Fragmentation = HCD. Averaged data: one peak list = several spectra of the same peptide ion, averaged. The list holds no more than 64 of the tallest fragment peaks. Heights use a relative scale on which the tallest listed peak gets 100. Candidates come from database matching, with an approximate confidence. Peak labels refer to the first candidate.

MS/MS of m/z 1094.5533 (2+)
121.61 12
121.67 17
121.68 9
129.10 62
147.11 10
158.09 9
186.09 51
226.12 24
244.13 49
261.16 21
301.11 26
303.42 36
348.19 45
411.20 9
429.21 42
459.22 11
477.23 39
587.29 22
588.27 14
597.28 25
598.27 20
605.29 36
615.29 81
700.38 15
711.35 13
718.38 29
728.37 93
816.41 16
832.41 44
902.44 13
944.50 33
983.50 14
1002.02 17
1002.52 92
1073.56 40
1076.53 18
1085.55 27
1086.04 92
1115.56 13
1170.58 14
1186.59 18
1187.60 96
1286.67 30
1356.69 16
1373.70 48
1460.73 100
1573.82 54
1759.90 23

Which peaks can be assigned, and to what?
mz,ion
147.11,y1 +K
261.16,y2 +N
348.19,y3 +S
477.23,y4 +E
605.29,y5 +Q
718.38,y6 +L
832.41,y7 +N
1002.52,y9 +GL
1073.56,y10 +A
1187.60,y11 +N
1286.67,y12 +V
1373.70,y13 +S
1460.73,y14 +S
1573.82,y15 +L
1759.90,y16 +W
944.50,y17++ +K
1002.02,y18++ +D
186.09,b2 +NA
301.11,b3 +D
429.21,b4 +K
615.29,b5 +W
728.37,b6 +L
902.44,b8 +SS
1115.56,b10 +VN
1186.59,b11 +A
1356.69,b13 +GL
129.10,y1-H2O
244.13,y2-NH3
459.22,y4-H2O
1170.58,y11-NH3
411.20,b4-H2O
597.28,b5-H2O
711.35,b6-NH3
983.50,b9-H2O
158.09,a2
587.29,a5
700.38,a6
1085.55,precursor-H2O++
1086.04,precursor-NH3++

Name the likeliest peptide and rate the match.
NADKWLSSVNAGLNLQESNK
Conf.: 0.99

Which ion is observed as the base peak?
m/z 1460.73 is y14: the last 14 residues (SSVNAGLNLQESNK), charge 1+.

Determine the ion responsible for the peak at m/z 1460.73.
The peak at m/z 1460.73 belongs to y14, i.e. the last 14 residues (SSVNAGLNLQESNK), charge 1+.

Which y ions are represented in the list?
y1, y2, y3, y4, y5, y6, y7, y9, y10, y11, y12, y13, y14, y15, y16, y17 and y18.